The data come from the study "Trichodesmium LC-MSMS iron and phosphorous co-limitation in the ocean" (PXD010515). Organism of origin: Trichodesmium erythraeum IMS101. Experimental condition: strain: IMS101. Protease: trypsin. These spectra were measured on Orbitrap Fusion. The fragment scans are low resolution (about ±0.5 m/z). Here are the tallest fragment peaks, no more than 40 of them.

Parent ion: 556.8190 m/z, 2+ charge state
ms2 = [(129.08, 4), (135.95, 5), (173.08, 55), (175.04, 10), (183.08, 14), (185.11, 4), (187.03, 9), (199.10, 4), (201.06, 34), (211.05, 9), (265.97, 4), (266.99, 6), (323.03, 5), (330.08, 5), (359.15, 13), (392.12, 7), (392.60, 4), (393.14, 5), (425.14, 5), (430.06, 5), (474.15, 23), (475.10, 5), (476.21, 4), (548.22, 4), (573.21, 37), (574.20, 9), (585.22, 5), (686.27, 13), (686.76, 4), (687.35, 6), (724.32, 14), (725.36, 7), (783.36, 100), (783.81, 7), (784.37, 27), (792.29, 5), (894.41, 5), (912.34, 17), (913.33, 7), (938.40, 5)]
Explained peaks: 175.04 = y1 +R | 359.15 = y3 +AL | 474.15 = y4 +D | 573.21 = y5 +V | 686.27 = y6 +L | 783.36 = y7 +P | 392.12 = y7^2+ | 912.34 = y8 +E | 201.06 = b2 +SL | 330.08 = b3 +E | 938.40 = b9 | 894.41 = y8-H2O | 183.08 = b2-H2O | 173.08 = a2 | 475.10 = y4 isotope | 574.20 = y5 isotope | 913.33 = y8 isotope
Peptide: SLEPLVDALR
Match confidence: 99%
Modifications: none
Calculated mass: 1111.6237 Da
Error: -0.2 ppm
Explained intensity: 70%
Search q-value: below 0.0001
Protein match: HEAT domain containing protein (Tery_4484, Q10WA4)
Protein's organism: Trichodesmium erythraeum
Residues the ladder does not order: S1-L2, A8-L9